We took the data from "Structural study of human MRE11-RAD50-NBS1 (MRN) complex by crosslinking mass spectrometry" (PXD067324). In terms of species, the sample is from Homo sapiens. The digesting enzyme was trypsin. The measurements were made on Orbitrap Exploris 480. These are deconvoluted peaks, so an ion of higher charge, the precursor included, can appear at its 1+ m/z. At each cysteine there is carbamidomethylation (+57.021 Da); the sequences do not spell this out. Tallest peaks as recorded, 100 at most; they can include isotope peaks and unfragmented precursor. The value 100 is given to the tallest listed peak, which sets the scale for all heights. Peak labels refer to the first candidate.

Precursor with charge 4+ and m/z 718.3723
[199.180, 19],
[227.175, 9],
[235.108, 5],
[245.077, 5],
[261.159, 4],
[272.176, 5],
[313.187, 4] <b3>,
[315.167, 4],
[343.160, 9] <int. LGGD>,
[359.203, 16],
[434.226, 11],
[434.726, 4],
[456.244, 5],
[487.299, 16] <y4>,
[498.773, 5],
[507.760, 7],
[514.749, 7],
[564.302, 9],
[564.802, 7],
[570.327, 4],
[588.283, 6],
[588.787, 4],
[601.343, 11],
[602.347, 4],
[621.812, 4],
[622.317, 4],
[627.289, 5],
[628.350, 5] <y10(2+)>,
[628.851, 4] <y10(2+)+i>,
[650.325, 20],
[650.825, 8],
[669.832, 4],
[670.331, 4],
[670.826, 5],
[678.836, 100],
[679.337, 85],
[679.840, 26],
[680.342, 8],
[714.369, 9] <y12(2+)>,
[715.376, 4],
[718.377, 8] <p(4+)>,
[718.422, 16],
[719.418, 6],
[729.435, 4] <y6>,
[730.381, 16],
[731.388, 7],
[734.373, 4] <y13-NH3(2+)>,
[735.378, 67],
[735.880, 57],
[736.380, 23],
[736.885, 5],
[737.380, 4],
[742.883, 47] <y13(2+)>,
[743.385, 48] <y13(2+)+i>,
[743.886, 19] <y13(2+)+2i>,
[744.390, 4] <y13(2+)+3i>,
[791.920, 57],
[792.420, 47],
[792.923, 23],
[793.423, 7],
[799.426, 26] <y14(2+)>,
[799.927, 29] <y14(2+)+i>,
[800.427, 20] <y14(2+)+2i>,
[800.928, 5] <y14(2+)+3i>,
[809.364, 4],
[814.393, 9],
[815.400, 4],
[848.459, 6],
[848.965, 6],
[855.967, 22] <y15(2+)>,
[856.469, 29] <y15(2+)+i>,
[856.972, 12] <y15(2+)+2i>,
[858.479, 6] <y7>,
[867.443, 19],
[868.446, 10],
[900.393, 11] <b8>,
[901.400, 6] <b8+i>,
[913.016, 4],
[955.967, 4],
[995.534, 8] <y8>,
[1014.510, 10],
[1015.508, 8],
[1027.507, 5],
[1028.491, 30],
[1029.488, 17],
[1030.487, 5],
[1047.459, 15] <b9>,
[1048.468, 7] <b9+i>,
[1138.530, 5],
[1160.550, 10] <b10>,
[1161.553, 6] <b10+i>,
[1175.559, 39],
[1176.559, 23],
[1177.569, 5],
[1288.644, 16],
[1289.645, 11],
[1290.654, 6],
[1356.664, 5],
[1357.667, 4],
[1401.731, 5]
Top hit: LAQEN(deam)EVDFILLGGDLFHENKPSRK (probable, 95%)
Modified residues: deamidation on N5
Precursor error: -0.3 ppm
Intensity explained: 28%
Cleavages seen: 12 of 24
Protein's organism: Homo sapiens
Measured neutral mass: 2869.460 Da